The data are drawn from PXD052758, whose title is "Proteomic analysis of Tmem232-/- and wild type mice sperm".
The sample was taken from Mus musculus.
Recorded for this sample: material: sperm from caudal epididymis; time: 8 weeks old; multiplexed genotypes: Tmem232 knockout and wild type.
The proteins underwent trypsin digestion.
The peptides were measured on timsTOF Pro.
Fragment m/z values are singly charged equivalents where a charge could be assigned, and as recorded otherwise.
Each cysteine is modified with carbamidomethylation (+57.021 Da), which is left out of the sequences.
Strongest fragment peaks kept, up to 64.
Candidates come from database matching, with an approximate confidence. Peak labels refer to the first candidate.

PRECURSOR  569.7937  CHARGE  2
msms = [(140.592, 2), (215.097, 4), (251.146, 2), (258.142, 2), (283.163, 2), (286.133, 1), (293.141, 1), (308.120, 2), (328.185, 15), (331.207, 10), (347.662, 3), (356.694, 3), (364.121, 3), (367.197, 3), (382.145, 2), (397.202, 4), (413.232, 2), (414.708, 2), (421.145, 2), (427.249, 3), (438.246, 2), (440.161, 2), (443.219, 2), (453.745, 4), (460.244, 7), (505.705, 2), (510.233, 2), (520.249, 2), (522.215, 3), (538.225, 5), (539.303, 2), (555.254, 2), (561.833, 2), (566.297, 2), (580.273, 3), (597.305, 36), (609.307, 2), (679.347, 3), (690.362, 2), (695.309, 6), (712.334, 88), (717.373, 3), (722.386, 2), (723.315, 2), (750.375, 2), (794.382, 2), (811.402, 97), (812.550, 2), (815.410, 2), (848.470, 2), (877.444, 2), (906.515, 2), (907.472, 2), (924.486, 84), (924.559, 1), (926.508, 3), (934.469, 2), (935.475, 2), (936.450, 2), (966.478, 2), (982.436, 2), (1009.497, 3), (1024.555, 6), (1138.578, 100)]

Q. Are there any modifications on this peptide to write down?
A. No, there is none to report.

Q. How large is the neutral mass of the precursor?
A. 1137.573 Da; that is (m/z − 1.00728) times 2.

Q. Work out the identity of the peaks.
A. 331.207 [y(3) +GVR]; 597.305 [y(5) +HE]; 712.334 [y(6) +D]; 811.402 [y(7) +V]; 924.486 [y(8) +L]; 328.185 [b(3) +DVL]; 427.249 [b(4) +V]; 443.219 [y(4)-NH3]; 695.309 [y(6)-NH3]; 347.662 [y(6)-H2O(2+)]; 794.382 [y(7)-NH3]; 397.202 [y(7)-H2O(2+)]; 453.745 [y(8)-H2O(2+)]; 1138.578 [precursor]

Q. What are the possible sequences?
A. DVLVDHEGVR - 0.99